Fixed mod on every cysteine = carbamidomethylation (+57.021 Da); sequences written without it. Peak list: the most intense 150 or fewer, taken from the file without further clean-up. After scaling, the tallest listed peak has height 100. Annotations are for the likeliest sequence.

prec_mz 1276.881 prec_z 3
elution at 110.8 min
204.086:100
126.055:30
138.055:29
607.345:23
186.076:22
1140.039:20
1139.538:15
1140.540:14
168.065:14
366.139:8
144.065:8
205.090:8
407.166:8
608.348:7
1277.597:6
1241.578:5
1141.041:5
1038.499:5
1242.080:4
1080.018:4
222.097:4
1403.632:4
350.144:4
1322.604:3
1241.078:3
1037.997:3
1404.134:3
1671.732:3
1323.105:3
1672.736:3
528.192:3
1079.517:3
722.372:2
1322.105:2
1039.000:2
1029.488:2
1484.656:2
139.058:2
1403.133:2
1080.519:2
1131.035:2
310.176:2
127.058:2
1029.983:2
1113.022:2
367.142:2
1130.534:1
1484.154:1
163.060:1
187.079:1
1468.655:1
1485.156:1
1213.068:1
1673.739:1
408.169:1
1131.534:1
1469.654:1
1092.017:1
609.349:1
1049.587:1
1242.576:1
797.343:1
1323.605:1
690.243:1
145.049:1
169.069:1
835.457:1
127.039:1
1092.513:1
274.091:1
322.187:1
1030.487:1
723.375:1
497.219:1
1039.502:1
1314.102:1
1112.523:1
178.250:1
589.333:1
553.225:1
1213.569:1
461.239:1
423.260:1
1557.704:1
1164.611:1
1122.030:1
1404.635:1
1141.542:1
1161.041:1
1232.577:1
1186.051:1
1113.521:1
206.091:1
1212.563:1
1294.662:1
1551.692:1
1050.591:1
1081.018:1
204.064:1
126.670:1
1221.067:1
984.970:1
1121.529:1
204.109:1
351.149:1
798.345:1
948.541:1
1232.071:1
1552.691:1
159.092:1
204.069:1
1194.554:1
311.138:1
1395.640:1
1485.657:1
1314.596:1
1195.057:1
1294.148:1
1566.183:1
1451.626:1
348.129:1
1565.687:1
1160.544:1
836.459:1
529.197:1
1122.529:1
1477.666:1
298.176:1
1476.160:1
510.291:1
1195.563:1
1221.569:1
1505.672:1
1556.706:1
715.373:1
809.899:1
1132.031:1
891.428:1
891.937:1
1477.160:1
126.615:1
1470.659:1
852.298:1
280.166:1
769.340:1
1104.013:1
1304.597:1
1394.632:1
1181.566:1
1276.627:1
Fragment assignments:
310.18: y2+
607.35: y5+
722.37: y6+
1049.59: y9+
797.34: b5+
1468.66: b11+
769.34: a5+
138.06: oxonium HexNAc fragment
144.07: oxonium HexNAc fragment
168.07: oxonium HexNAc-2H2O
186.08: oxonium HexNAc-H2O
204.09: oxonium HexNAc
366.14: oxonium HexHexNAc
528.19: oxonium Hex2HexNAc
1038.00: Y0++
1139.54: Y1++
1241.08: Y2++
1322.11: Y3++
1403.13: Y4++
1484.15: Y5++
280.17: PSL-H2O internal
298.18: PSL internal
461.24: PSLY internal
497.22: FWY internal
139.06: oxonium HexNAc fragment 13C
169.07: oxonium HexNAc-2H2O 13C
187.08: oxonium HexNAc-H2O 13C
205.09: oxonium HexNAc 13C
206.09: oxonium HexNAc 13C2
367.14: oxonium HexHexNAc 13C
529.20: oxonium Hex2HexNAc 13C
608.35: y5+ 13C
609.35: y5+ 13C2
723.38: y6+ 13C
798.35: b5+ 13C
1038.50: Y0++ 13C
1039.00: Y0++ 13C2
1039.50: Y0++ 13C3
1050.59: y9+ 13C
1140.04: Y1++ 13C
1140.54: Y1++ 13C2
1141.04: Y1++ 13C3
1241.58: Y2++ 13C
1242.08: Y2++ 13C2
1242.58: Y2++ 13C3
1322.60: Y3++ 13C
1323.11: Y3++ 13C2
1323.61: Y3++ 13C3
1403.63: Y4++ 13C
1404.13: Y4++ 13C2
1404.64: Y4++ 13C3
1469.65: b11+ 13C
1470.66: b11+ 13C2
1484.66: Y5++ 13C
1485.16: Y5++ 13C2
1485.66: Y5++ 13C3
ID: YFWYHNDTLLDPSLYK with an N-glycan of about 1753 Da, composition not settled, taking the precursor as the M+1 isotope peak
Assignment confidence: fairly confident, 90%

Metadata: Sample origin: Homo sapiens. Proteins were cut into peptides with trypsin. MS instrument: Orbitrap Fusion Lumos | fragmentation: HCD.